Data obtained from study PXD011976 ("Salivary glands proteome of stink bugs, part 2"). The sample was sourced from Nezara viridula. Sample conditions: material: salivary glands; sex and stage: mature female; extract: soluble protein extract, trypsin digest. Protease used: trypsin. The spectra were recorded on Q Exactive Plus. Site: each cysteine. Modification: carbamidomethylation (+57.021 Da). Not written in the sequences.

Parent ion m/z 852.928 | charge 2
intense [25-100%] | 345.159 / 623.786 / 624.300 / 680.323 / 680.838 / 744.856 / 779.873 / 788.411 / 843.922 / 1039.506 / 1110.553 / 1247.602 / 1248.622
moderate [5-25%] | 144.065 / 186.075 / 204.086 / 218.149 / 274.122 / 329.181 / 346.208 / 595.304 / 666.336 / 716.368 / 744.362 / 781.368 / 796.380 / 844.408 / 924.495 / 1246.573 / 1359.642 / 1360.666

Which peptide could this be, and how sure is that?
LCAIHADHAEQIQAK [confident]

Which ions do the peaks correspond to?
218.149,y2
274.122,b2
329.181,y3-17
345.159,b3
346.208,y3
595.304,b5
623.786,b11^2
624.300,y11^2
666.336,b6
680.323,b12^2
716.368,y13^2
744.362,b13^2
779.873,b14^2
781.368,b7
796.380,y14^2
843.922,precursor-18^2
844.408,precursor-17^2
924.495,y8
1039.506,y9
1110.553,y10
1246.573,b11
1247.602,y11
1359.642,b12

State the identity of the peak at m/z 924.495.
The peak at m/z 924.495 is y8: the last 8 residues (HAEQIQAK), charge 1+.

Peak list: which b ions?
b2, b3, b5, b6, b7, b11, b12, b13 and b14.

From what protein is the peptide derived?
Spectrin alpha chain (NEZAVI_LOCUS11186, A0A9P0HHY6), residues 324 to 338.

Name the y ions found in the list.
y2, y3, y8, y9, y10, y11, y13 and y14.